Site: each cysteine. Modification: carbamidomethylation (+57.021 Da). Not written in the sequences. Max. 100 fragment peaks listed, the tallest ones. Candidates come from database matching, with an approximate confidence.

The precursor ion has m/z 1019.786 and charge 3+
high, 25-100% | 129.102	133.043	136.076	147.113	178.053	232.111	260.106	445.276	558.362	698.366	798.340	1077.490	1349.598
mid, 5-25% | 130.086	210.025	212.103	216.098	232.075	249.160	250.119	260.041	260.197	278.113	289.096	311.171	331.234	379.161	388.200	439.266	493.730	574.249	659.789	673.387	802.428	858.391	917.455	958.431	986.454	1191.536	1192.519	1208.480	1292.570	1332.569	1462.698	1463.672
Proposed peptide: CVKPNVCQCATNYLGTNCDEDLNAIK (prob. 99%)
Modifications: only the fixed ones | Calculated monoisotopic mass: 3056.3460 Da | Matched intensity: 88% | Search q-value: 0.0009 | Residues the ladder does not order: C1-V2, P4-V6, C9-T11, N12-Y13
What each peak is:
ion	m/z
y1-H2O	129.10
y1-NH3	130.09
a1	133.04
Imm-Y	136.08
y1	147.11
internal PN	212.10
internal TN	216.10
internal CA	232.08
a2	232.11
internal NY-CO	250.12
b2	260.11
y2	260.20
internal NY	278.11
internal CQ	289.10
internal PNV	311.17
y3	331.23
internal TNY	379.16
b3	388.20
internal VKPN	439.27
y4	445.28
b8++	493.73
y5	558.36
b11++	659.79
y6	673.39
b6	698.37
b13++	798.34
y7	802.43
b7	858.39
y8	917.46
b8	986.45
y9	1077.49
y10	1191.54
y11	1292.57
y12-NH3	1332.57
y12	1349.60
y13	1462.70

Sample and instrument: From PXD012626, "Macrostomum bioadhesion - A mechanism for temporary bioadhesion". In terms of species, the sample is from Macrostomum lignano. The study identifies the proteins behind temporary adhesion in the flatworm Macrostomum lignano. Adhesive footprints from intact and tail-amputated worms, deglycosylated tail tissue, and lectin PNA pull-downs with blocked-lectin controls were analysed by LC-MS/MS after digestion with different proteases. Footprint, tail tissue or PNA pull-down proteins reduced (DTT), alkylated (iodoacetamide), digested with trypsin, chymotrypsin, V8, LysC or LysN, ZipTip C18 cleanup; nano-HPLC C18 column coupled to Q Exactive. Digestion protease: trypsin. Recorded with HCD fragmentation (instrument: Q Exactive).